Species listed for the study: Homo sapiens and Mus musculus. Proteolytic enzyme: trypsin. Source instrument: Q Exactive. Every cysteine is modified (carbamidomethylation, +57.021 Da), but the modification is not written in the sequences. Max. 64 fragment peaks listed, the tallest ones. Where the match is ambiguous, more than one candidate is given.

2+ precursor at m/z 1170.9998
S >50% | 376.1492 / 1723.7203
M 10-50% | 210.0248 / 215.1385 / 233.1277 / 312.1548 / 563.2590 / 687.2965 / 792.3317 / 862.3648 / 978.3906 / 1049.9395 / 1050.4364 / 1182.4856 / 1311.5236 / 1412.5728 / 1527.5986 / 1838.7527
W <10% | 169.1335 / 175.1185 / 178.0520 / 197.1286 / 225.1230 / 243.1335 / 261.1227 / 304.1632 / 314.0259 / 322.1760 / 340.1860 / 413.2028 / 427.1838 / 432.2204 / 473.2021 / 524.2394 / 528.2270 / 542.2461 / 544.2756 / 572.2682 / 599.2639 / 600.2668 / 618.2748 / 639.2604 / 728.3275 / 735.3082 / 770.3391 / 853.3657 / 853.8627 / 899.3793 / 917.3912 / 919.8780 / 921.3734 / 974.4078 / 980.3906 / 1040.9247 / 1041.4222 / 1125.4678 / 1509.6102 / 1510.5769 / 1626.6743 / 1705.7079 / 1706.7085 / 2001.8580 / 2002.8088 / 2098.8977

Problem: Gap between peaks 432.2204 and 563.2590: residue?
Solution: Taking the difference yields 131.0386, in agreement with methionine (M), residue mass 131.0405.

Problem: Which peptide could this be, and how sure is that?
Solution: ELPYDPVDTEGFGEGGDMQER
Confidence: very high, 99%

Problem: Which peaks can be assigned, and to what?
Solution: y1 at 175.1185; y2 at 304.1632; y3 at 432.2204; y4 at 563.2590; y6 at 735.3082; y7 at 792.3317; y8 at 921.3734; y9 at 978.3906; y10 at 1125.4678; y11 at 1182.4856; y12 at 1311.5236; y13 at 1412.5728; y14 at 1527.5986; y15 at 1626.6743; y16 at 1723.7203; y16^2 at 862.3648; y17 at 1838.7527; y17^2 at 919.8780; y19^2 at 1049.9395; b2 at 243.1335; b3 at 340.1860; b5 at 618.2748; y14-NH3 at 1510.5769; y16-H2O at 1705.7079; y16-NH3 at 1706.7085; y16-H2O^2 at 853.3657; y16-NH3^2 at 853.8627; y19-H2O^2 at 1040.9247; y19-NH3^2 at 1041.4222; b2-H2O at 225.1230; b3-H2O at 322.1760; b5-H2O at 600.2668; a2 at 215.1385; PV-CO internal at 169.1335; PV internal at 197.1286; PY-CO internal at 233.1277; PY internal at 261.1227; DPV internal at 312.1548; PYD internal at 376.1492; PVDT internal at 413.2028; DPVD internal at 427.1838; PYDP internal at 473.2021; PVDTE internal at 542.2461; PYDPV internal at 572.2682; PVDTEG internal at 599.2639; PYDPVD internal at 687.2965; y19^2 isotope at 1050.4364